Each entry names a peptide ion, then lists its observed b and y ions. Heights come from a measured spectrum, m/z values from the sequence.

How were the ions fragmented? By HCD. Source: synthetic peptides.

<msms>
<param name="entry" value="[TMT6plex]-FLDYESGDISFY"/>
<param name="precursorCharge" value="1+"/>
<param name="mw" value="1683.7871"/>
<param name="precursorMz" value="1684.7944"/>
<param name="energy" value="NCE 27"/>
<MZ>377.239 490.323 605.350 768.413 897.456 984.488 1041.509 1156.536 1269.620 1308.563 1356.652 1503.720</MZ>
<ab>50 100 450 150 370 210 110 999 639 20 390 360</ab>
<ion>"b1" "b2" "b3" "b4" "b5" "b6" "b7" "b8" "b9" "y11" "b10" "b11"</ion>
</msms>

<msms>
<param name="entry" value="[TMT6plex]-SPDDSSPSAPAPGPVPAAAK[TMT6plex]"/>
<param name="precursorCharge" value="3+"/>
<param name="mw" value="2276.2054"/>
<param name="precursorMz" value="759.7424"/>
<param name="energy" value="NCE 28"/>
<MZ>317.202 343.724 376.276 441.784 447.313 518.350 518.821 529.282 554.340 589.387 602.866 638.385 644.309 686.440 730.427 731.341 785.508 818.373 882.561 939.582 1002.458 1036.635 1073.495 1107.672 1170.548 1204.725 1241.585 1395.659 1591.780</MZ>
<ab>20 240 50 40 80 110 999 50 20 50 160 20 70 839 10 30 10 210 110 60 60 300 290 20 10 60 450 30 20</ab>
<ion>"b1" "y5++" "y1" "y7++" "y2" "y3" "y9++" "b3" "y10++" "y4" "y11++" "y12++" "b4" "y5" "y14++" "b5" "y6" "b6" "y7" "y8" "b8" "y9" "b9" "y10" "b10" "y11" "b11" "b13" "b15"</ion>
</msms>

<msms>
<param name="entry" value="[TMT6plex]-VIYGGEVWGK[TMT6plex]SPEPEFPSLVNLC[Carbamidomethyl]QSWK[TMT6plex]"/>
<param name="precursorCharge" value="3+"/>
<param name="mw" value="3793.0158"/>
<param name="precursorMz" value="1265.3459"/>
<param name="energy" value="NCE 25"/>
<MZ>329.239 376.276 442.323 562.355 605.386 649.387 774.453 777.446 817.969 848.472 931.017 937.476 947.540 967.506 1044.064 1050.560 1117.599 1133.619 1164.603 1263.672</MZ>
<ab>624 375 500 250 250 250 375 125 624 250 999 375 250 250 500 125 624 125 375 250</ab>
<ion>"b1" "y1" "b2" "y2" "b3" "y3" "b10++" "y4" "b11++" "b6" "b13++" "y5" "b7" "y14++" "b15++" "y6" "b16++" "b8" "y7" "y8"</ion>
</msms>